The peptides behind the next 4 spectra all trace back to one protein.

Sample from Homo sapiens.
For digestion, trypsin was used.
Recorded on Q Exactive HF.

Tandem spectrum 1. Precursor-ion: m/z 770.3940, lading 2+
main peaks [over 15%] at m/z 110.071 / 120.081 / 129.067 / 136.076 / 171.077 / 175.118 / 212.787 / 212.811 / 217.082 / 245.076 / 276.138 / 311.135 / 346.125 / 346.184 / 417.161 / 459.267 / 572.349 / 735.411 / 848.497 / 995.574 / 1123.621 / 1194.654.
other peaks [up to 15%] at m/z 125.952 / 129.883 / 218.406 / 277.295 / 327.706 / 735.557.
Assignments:
| m/z | ion |
|---|---|
| 120.081 | imm F |
| 136.076 | imm Y |
| 175.118 | y1 |
| 217.082 | b2 |
| 245.076 | int(DE) |
| 346.125 | b3 |
| 346.184 | y3 |
| 417.161 | b4 |
| 459.267 | y4 |
| 572.349 | y5 |
| 735.411 | y6 |
| 848.497 | y7 |
| 995.574 | y8 |
| 1123.621 | y9 |
| 1194.654 | y10 |
Candidates, best first: {"TDEAQFIYILGNR": "high"}

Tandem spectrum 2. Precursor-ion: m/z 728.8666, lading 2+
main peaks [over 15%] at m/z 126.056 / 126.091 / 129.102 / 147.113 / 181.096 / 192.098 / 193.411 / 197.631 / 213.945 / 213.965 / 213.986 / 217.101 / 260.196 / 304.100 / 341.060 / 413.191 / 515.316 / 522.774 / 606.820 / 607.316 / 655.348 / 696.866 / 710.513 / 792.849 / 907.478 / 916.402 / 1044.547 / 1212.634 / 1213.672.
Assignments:
| m/z | ion |
|---|---|
| 126.091 | imm K(ac)-NH3 |
| 129.102 | y1-H2O |
| 147.113 | y1 |
| 181.096 | b2-CH4SO |
| 217.101 | a2 |
| 260.196 | y2 |
| 522.774 | y8^2 |
| 606.820 | y10^2 |
| 655.348 | y11^2 |
| 696.866 | prec-CH4SO^2 |
| 907.478 | y7 |
| 1044.547 | y8 |
| 1212.634 | y10 |
Candidates, best first: {"M(+15.99)PPAHYDAK(+42.01)QLK": "high"}

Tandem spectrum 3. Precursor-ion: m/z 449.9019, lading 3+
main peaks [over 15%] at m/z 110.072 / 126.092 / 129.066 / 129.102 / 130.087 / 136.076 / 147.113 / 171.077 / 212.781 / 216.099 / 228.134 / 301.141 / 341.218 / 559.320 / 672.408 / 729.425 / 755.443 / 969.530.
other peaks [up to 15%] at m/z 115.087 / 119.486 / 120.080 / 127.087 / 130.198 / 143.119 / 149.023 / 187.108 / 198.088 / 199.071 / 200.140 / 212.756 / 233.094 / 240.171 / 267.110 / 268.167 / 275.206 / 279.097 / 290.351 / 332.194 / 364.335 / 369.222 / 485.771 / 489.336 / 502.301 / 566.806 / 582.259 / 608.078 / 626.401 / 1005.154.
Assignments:
| m/z | ion |
|---|---|
| 110.072 | imm H |
| 129.102 | y1-H2O |
| 130.087 | y1-NH3 |
| 136.076 | imm Y |
| 147.113 | y1 |
| 198.088 | b2-H2O |
| 199.071 | b2-NH3 |
| 216.099 | b2 |
| 275.206 | y2 |
| 369.222 | y6-H2O^2 |
| 489.336 | y4 |
| 566.806 | y9^2 |
| 626.401 | y5 |
| 755.443 | y6 |
| 969.530 | y8 |
Candidates, best first: {"TNYDVEHTIKK": "high"}

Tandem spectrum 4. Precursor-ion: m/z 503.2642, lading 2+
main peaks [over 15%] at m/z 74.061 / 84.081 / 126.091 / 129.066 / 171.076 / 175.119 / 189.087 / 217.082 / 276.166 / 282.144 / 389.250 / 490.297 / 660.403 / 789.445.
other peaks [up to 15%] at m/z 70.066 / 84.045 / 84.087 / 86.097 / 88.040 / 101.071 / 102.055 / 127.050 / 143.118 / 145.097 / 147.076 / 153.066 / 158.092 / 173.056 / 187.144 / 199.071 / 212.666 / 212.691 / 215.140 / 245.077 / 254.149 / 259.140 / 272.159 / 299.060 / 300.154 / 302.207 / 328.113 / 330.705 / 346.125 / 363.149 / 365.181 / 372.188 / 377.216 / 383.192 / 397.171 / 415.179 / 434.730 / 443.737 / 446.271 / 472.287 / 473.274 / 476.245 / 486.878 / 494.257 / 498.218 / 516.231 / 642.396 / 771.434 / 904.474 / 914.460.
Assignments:
| m/z | ion |
|---|---|
| 74.061 | a1 |
| 84.045 | imm E-H2O |
| 86.097 | imm L/I |
| 88.040 | imm D |
| 102.055 | imm E |
| 126.091 | imm K(ac)-NH3 |
| 143.118 | imm K(ac) |
| 158.092 | y1-NH3 |
| 175.119 | y1 |
| 187.144 | int(TL-CO) |
| 189.087 | a2 |
| 199.071 | b2-H2O |
| 215.140 | int(TL) |
| 217.082 | b2 |
| 245.077 | int(DE) |
| 254.149 | int(K(+42.01)T-H2O) |
| 259.140 | y2-NH3 |
| 272.159 | int(K(+42.01)T) |
| 276.166 | y2 |
| 282.144 | int(EK(+42.01)-H2O) |
| 300.154 | int(EK(+42.01)) |
| 328.113 | b3-H2O |
| 330.705 | y5^2 |
| 346.125 | b3 |
| 389.250 | y3 |
| 397.171 | int(DEK(+42.01)-H2O) |
| 415.179 | int(DEK(+42.01)) |
| 443.737 | y7-H2O^2 |
| 472.287 | y4-H2O |
| 473.274 | y4-NH3 |
| 490.297 | y4 |
| 494.257 | prec-H2O^2 |
| 498.218 | b4-H2O |
| 516.231 | b4 |
| 642.396 | y5-H2O |
| 660.403 | y5 |
| 771.434 | y6-H2O |
| 789.445 | y6 |
| 904.474 | y7 |
Candidates, best first: {"TDEK(+42.01)TLTR": "high"}

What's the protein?
Annexin A6 (ANXA6, P08133).

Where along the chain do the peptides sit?
TDEAQFIYILGNR (194-206), MPPAHYDAKQLK (434-445), TNYDVEHTIKK (570-580), TDEKTLTR (617-624).

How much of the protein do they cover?
Covered: 44 of 673 residues = 7%.